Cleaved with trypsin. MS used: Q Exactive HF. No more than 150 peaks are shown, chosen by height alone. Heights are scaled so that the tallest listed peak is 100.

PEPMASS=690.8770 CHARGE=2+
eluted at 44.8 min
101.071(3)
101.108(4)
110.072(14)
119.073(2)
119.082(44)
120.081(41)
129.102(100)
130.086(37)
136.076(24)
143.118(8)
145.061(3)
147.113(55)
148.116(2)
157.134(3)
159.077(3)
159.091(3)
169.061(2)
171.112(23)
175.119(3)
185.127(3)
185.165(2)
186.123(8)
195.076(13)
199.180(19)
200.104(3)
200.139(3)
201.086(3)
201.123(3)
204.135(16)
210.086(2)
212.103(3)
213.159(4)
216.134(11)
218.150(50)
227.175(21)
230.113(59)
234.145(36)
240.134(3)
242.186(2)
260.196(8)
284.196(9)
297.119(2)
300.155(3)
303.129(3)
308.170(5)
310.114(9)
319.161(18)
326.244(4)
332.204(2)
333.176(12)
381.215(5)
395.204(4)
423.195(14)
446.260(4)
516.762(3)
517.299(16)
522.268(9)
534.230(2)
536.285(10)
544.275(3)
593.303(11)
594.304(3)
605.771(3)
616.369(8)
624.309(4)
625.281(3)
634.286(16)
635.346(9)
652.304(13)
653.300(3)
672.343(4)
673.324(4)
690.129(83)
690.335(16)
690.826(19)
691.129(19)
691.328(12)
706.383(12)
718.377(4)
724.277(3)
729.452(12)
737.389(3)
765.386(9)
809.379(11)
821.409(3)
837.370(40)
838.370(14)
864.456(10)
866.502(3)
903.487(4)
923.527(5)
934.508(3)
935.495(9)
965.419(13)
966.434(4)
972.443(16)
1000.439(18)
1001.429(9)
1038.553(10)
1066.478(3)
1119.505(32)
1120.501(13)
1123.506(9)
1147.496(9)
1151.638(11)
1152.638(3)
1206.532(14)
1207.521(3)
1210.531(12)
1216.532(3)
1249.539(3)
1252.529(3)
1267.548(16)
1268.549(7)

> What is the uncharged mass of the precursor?
Subtract 1.00728 from the m/z and multiply the result by 2: 1379.739 Da.

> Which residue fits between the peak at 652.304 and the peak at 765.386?
A difference of 113.082 is observed; it matches leucine or isoleucine (L/I), residue mass 113.084.

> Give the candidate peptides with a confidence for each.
{"TQLDGHLVALN(deam)AK": "99%"}

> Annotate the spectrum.
Q immonium at 101.07, K immonium at 101.11, H immonium at 110.07, y1-H2O at 129.10, y1-NH3 at 130.09, y1 at 147.11, y1 13C at 148.12, y2-H2O at 200.14, y2-NH3 at 201.12, b2-H2O at 212.10, y2 at 218.15, b2 at 230.11, internal LVA at 284.20, internal ALN(deam) at 300.16, internal GHL at 308.17, internal DGH at 310.11, y3 at 333.18, internal LDGH at 423.20, y4 at 446.26, y5 at 517.30, y6 at 616.37, a6 at 624.31, b6-H2O at 634.29, b6 at 652.30, y7 at 729.45, a7 at 737.39, b7 at 765.39, b8 at 864.46, y8 at 866.50, y9 at 923.53, b9 at 935.50, y10 at 1038.55, y11 at 1151.64, y11 13C at 1152.64

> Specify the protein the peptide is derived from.
Methanol dehydrogenase (Cytochrome) large subunit apoprotein (SAMN04488557_2193, A0A1I7NHC5, Hyphomicrobium facile), residues 159 to 171.

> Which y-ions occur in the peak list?
y1, y2, y3, y4, y5, y6, y7, y8, y9, y10 and y11.

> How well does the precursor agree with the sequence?
Error in ppm: -1.0 (calculated m/z 690.8777).

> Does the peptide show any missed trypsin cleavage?
Zero missed sites.